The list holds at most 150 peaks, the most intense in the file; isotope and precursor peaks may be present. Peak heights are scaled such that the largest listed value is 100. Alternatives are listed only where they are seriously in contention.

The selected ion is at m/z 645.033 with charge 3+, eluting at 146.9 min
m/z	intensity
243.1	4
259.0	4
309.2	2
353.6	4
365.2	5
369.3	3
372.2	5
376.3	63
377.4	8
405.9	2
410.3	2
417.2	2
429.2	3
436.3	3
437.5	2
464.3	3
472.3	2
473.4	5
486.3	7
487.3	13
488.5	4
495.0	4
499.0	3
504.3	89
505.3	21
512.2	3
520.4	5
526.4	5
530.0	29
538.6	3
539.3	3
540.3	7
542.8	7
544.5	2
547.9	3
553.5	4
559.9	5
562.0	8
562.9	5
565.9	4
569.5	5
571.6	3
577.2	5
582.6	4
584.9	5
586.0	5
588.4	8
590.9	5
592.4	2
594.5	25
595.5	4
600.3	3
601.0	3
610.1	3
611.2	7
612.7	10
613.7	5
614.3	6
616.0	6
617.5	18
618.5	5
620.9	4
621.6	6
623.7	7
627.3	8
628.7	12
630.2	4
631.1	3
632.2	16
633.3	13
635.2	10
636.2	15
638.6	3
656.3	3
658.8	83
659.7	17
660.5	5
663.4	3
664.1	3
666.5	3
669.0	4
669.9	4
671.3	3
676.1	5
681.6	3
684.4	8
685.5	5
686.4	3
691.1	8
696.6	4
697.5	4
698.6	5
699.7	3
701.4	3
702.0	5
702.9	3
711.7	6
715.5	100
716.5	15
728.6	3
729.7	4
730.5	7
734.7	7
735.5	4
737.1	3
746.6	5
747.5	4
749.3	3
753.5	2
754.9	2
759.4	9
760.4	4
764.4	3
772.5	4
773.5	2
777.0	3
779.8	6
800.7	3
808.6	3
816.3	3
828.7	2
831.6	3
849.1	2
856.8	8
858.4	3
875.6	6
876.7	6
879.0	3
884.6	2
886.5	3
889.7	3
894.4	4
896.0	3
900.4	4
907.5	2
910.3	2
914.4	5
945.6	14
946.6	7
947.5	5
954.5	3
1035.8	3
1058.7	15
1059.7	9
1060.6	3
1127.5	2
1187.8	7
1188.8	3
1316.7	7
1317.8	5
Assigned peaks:
b9^2	715.5
y2	504.3
b8^2	658.8
y1	376.3
b6^2	530.0
b7^2	594.5
y2 isotope	505.3
y3	617.5
b6	1058.7
b5	945.6
y2-NH3	487.3
b4	759.4
b6 isotope	1059.7
y1 isotope	377.4
b8	1316.7
b7	1187.8
b5 isotope	946.6
y5	875.6
b8 isotope	1317.8
y3 isotope	618.5
y4	746.6
b4 isotope	760.4
y2-NH3 isotope	488.5
b7 isotope	1188.8
b2	472.3
Assignment: (+229.16)-ELWTWLEELQK(+229.16)
Match probability: 99%
Modified residues: a TMT 6/10/11-plex tag on the N-terminus and a TMT 6/10/11-plex tag on K11 | Chemical formula: C86[13C]8H143N17[15N]2O24 | Theoretical neutral mass: 1932.0762 Da | Backbone bonds with an ion: 8 of 10 | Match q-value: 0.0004 | Protein match: Triple functional domain protein (TRIO, O75962)

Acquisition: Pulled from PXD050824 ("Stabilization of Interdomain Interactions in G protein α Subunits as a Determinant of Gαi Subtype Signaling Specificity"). The sample analysed here came from Homo sapiens. enzyme=trypsin. The fragmentation method was CID, and the measurements were made on Orbitrap Fusion. Fragment tolerance: 0.5 m/z.